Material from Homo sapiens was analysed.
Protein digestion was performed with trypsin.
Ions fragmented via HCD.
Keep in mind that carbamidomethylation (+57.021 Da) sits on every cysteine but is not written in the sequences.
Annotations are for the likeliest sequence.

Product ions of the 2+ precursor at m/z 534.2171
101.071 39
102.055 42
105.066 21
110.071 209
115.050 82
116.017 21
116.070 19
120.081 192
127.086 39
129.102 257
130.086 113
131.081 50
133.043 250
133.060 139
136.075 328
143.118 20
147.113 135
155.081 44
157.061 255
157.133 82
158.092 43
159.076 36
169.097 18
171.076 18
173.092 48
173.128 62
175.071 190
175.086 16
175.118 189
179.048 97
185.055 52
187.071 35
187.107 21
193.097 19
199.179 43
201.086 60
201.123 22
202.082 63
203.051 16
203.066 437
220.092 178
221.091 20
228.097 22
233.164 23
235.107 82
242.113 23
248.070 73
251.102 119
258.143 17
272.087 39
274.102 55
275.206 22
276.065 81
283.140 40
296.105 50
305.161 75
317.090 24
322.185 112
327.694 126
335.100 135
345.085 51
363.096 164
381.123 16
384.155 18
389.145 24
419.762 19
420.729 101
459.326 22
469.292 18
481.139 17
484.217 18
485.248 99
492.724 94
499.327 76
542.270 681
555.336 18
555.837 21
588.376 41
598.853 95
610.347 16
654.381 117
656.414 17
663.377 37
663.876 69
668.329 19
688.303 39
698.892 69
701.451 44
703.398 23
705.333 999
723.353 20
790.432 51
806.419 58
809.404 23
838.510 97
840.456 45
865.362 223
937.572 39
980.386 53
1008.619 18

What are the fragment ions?
y1 175.118; y2 322.185; y3 485.248; y4 542.270; y5 705.333; y6 865.362; y7 980.386; b2 203.066; b3 363.096; y1-NH3 158.092; y2-NH3 305.161; y5-NH3 688.303; b2-H2O 185.055; b3-H2O 345.085; a2 175.071; a3 335.100; int. YG-CO 193.097; int. YG 221.091; int. N(deam)C-CO 248.070; int. N(deam)C 276.065; int. CYG 381.123; int. YGY 384.155; imm F 120.081; imm C(cam) 133.043; imm Y 136.075

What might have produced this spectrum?
1) SN(deam)CYGYFR: 99%

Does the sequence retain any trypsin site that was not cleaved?
No missed sites.